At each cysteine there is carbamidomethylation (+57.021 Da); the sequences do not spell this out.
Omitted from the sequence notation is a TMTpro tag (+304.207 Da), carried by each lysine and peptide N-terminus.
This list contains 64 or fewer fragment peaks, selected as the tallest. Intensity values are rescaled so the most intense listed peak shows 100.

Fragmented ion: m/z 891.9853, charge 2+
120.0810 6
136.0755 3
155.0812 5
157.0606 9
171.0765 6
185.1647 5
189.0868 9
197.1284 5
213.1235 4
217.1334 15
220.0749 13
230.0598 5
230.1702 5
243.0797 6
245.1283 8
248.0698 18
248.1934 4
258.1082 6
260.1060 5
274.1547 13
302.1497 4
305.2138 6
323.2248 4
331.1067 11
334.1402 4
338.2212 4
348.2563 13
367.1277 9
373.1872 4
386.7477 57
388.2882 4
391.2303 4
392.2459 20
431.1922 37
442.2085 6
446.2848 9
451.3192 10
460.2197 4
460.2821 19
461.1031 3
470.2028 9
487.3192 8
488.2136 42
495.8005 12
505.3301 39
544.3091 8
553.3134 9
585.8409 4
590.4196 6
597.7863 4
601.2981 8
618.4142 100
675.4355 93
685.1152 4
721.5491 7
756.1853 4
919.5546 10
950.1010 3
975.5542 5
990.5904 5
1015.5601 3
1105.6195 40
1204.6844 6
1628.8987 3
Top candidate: SLLGPFADVLVCST (0.99)
Theoretical neutral mass: 1781.9558 Da
Mass error: +0.1 ppm
Intensity explained: 59%
Bond coverage: 9 of 13
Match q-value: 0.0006
Source protein: Protein O-linked-mannose beta-1,4-N-acetylglucosaminyltransferase 2 (Pomgnt2, Q5NDF0)
Protein's organism: Rattus norvegicus
Precursor neutral mass: 1781.956 Da
Order not shown by the fragments: P5-F6, L10-V11, C12-T14
Fragment annotation:
120.0810 6 immonium F
136.0755 3 unknown
155.0812 5 internal GP
157.0606 9 unknown
171.0765 6 unknown
185.1647 5 unknown
189.0868 9 y2-H2O
197.1284 5 unknown
213.1235 4 unknown
217.1334 15 internal PF-CO
220.0749 13 internal CS-CO
230.0598 5 internal CS-H2O
230.1702 5 unknown
243.0797 6 unknown
245.1283 8 internal PF
248.0698 18 internal CS
248.1934 4 unknown
258.1082 6 unknown
260.1060 5 internal VC
274.1547 13 unknown
302.1497 4 internal GPF
305.2138 6 whole tag
323.2248 4 unknown
331.1067 11 unknown
334.1402 4 internal FAD
338.2212 4 unknown
348.2563 13 unknown
367.1277 9 y3
373.1872 4 internal LVC
386.7477 57 unknown
388.2882 4 unknown
391.2303 4 unknown
392.2459 20 b1
431.1922 37 internal PFAD
442.2085 6 unknown
446.2848 9 unknown
451.3192 10 unknown
460.2197 4 internal LVCS
460.2821 19 unknown
461.1031 3 unknown
470.2028 9 unknown
487.3192 8 b2-H2O
488.2136 42 unknown
495.8005 12 unknown
505.3301 39 b2
544.3091 8 unknown
553.3134 9 unknown
585.8409 4 unknown
590.4196 6 a3
597.7863 4 unknown
601.2981 8 unknown
618.4142 100 b3
675.4355 93 b4
685.1152 4 unknown
721.5491 7 unknown
756.1853 4 unknown
919.5546 10 b6
950.1010 3 unknown
975.5542 5 unknown
990.5904 5 b7
1015.5601 3 unknown
1105.6195 40 b8
1204.6844 6 b9
1628.8987 3 unknown

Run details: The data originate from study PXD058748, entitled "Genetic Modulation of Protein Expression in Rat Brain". Origin (species): Rattus norvegicus. Conditions of this sample: material: whole brain. Cleavage enzyme: trypsin. Mass spectrometer: Orbitrap Fusion. Fragmentation method: HCD.